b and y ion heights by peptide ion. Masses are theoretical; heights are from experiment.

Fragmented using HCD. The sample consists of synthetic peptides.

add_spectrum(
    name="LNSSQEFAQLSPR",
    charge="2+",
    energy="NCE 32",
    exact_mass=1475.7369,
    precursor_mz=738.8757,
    mz=[175.119, 228.134, 272.172, 315.166, 359.204, 402.198, 472.288, 530.257, 538.280, 600.346, 659.299, 671.383, 806.368, 818.452, 877.405, 947.495, 1005.464, 1075.553, 1162.585, 1249.617, 1363.660],
    rel_int=[120, 649, 549, 190, 779, 30, 410, 40, 20, 470, 40, 819, 20, 999, 10, 869, 20, 500, 460, 679, 60],
    ion=["y1", "b2", "y2", "b3", "y3", "b4", "y4", "b5", "y9(2+)", "y5", "b6", "y6", "b7", "y7", "b8", "y8", "b9", "y9", "y10", "y11", "y12"]
)

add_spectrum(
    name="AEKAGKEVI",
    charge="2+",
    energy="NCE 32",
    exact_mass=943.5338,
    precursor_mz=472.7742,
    mz=[132.102, 201.087, 231.170, 329.182, 357.693, 372.734, 400.219, 407.227, 437.256, 545.329, 616.366, 714.378, 744.461, 813.446],
    rel_int=[539, 559, 390, 110, 220, 709, 260, 330, 170, 320, 959, 330, 999, 210],
    ion=["y1", "b2", "y2", "b3", "b7(2+)", "y7(2+)", "b4", "b8(2+)", "y8(2+)", "y5", "y6", "b7", "y7", "b8"]
)

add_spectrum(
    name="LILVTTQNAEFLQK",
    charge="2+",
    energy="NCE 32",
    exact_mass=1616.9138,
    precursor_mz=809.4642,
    mz=[147.113, 227.175, 275.171, 340.259, 388.255, 439.328, 489.256, 535.324, 539.780, 540.376, 639.838, 664.366, 735.404, 849.446, 977.505, 1078.553, 1179.600, 1278.669, 1391.753],
    rel_int=[80, 999, 80, 430, 100, 50, 10, 190, 10, 10, 10, 100, 100, 190, 120, 240, 559, 200, 150],
    ion=["y1", "b2", "y2", "b3", "y3", "b4", "y8(2+)", "y4", "y9(2+)", "b5", "y11(2+)", "y5", "y6", "y7", "y8", "y9", "y10", "y11", "y12"]
)

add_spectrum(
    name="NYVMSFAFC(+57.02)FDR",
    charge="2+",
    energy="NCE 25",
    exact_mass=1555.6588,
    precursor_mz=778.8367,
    mz=[175.119, 278.114, 290.146, 377.182, 437.214, 508.222, 590.749, 597.245, 744.313, 815.350, 962.419, 1049.451, 1180.491, 1279.560],
    rel_int=[90, 519, 20, 649, 30, 30, 20, 80, 240, 290, 290, 589, 999, 529],
    ion=["y1", "b2", "y2", "b3", "y3", "b4", "y9(2+)", "y4", "y5", "y6", "y7", "y8", "y9", "y10"]
)

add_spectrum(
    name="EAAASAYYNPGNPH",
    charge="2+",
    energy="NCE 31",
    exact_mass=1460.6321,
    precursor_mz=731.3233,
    mz=[156.077, 201.087, 253.130, 272.124, 343.161, 367.172, 424.194, 430.193, 501.230, 521.247, 635.290, 798.353, 961.416, 1032.453, 1119.485, 1190.522, 1306.570],
    rel_int=[819, 190, 589, 320, 120, 100, 60, 100, 70, 999, 260, 270, 320, 200, 180, 110, 100],
    ion=["y1", "b2", "y2", "b3", "b4", "y3", "y4", "b5", "b6", "y5", "y6", "y7", "y8", "y9", "y10", "y11", "b13"]
)

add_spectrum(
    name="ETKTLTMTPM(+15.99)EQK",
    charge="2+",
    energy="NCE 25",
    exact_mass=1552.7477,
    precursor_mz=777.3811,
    mz=[147.113, 275.171, 359.193, 460.240, 573.324, 648.302, 662.336, 712.860, 749.350, 805.412, 880.390, 906.460, 981.438, 1094.522, 1195.570],
    rel_int=[109, 109, 236, 436, 127, 763, 581, 327, 818, 91, 545, 73, 999, 454, 563],
    ion=["y1", "y2", "b3", "b4", "b5", "y5", "y11(2+)", "y12(2+)", "y6", "b7", "y7", "b8", "y8", "y9", "y10"]
)

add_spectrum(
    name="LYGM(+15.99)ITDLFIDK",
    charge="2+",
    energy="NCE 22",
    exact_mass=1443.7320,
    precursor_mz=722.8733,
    mz=[147.113, 262.140, 277.155, 334.176, 375.224, 481.212, 522.292, 556.289, 584.800, 594.296, 635.376, 666.331, 695.343, 750.403, 810.370, 851.451, 923.454, 964.535, 1070.523, 1111.570, 1168.592, 1183.607, 1298.634, 1331.655],
    rel_int=[90, 310, 619, 150, 170, 320, 190, 50, 320, 240, 130, 569, 50, 160, 70, 539, 80, 340, 80, 90, 999, 100, 50, 50],
    ion=["y1", "y2", "b2", "b3", "y3", "b4", "y4", "y9(2+)", "y10(2+)", "b5", "y5", "y11(2+)", "b6", "y6", "b7", "y7", "b8", "y8", "b9", "y9", "y10", "b10", "b11", "y11"]
)

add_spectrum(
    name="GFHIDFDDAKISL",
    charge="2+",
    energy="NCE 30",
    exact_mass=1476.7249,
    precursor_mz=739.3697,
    mz=[110.071, 132.102, 219.134, 332.218, 342.156, 455.240, 460.313, 474.198, 509.717, 531.350, 570.267, 573.764, 630.306, 637.325, 646.377, 673.822, 710.859, 717.336, 761.404, 832.362, 908.472, 947.389, 1018.427, 1023.499, 1136.583, 1146.521],
    rel_int=[230, 50, 200, 70, 999, 260, 80, 20, 20, 90, 170, 70, 380, 220, 40, 150, 20, 100, 20, 100, 60, 260, 669, 160, 100, 190],
    ion=["imm. H", "y1", "y2", "y3", "b3", "b4", "y4", "b8(2+)", "b9(2+)", "y5", "b5", "b10(2+)", "b11(2+)", "y11(2+)", "y6", "b12(2+)", "y12(2+)", "b6", "y7", "b7", "y8", "b8", "b9", "y9", "y10", "b10"]
)

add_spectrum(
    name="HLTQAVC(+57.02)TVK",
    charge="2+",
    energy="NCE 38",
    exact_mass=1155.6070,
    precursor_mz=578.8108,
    mz=[147.113, 246.181, 251.150, 276.150, 325.685, 347.229, 352.198, 480.257, 507.260, 551.294, 606.328, 650.362, 677.365, 805.424, 810.393, 906.471, 911.440, 1019.555],
    rel_int=[250, 130, 999, 50, 30, 130, 60, 100, 340, 350, 150, 230, 120, 50, 50, 440, 30, 120],
    ion=["y1", "y2", "b2", "b5(2+)", "b6(2+)", "y3", "b3", "b4", "y4", "b5", "y5", "b6", "y6", "y7", "b7", "y8", "b8", "y9"]
)